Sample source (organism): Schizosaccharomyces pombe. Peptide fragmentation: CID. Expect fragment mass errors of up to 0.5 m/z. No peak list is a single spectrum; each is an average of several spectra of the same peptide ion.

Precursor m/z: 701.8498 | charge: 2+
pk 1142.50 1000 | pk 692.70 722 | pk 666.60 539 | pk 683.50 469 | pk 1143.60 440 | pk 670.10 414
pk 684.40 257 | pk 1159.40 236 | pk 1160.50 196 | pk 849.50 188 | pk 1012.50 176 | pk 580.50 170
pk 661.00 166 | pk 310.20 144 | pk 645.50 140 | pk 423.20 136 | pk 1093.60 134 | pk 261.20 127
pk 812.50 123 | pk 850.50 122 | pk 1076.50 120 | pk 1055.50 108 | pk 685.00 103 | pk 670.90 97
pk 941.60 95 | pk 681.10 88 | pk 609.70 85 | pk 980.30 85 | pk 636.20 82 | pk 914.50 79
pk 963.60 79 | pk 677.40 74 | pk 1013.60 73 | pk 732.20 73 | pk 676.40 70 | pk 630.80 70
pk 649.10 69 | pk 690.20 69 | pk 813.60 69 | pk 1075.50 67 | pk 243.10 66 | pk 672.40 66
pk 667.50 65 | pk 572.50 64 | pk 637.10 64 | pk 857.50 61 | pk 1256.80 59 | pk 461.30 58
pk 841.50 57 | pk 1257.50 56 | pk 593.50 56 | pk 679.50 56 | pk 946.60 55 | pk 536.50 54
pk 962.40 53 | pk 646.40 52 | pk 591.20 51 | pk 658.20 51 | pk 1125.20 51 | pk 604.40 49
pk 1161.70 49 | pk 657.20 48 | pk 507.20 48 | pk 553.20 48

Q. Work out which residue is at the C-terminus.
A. The residue is lysine (K).

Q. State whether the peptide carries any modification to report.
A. Yes. To be listed: oxidation on M2.

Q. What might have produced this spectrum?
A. IM[Oxidation]SNEEFLLYK, 99%

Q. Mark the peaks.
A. 243.10: b2-H2O, 261.20: b2, 310.20: y2, 423.20: y3, 536.50: y4, 591.20: b5, 645.50: y10++, 683.50: y5, 684.40: y5 iso1, 692.70: precursor-H2O++, 812.50: y6, 813.60: y6 iso1, 849.50: b7-H2O, 850.50: b7-H2O iso1, 941.60: y7, 962.40: b8-H2O, 963.60: b8-NH3, 1055.50: y8, 1075.50: b9-H2O, 1076.50: b9-NH3, 1093.60: b9, 1142.50: y9, 1143.60: y9 iso1

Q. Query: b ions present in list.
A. b2, b5 and b9.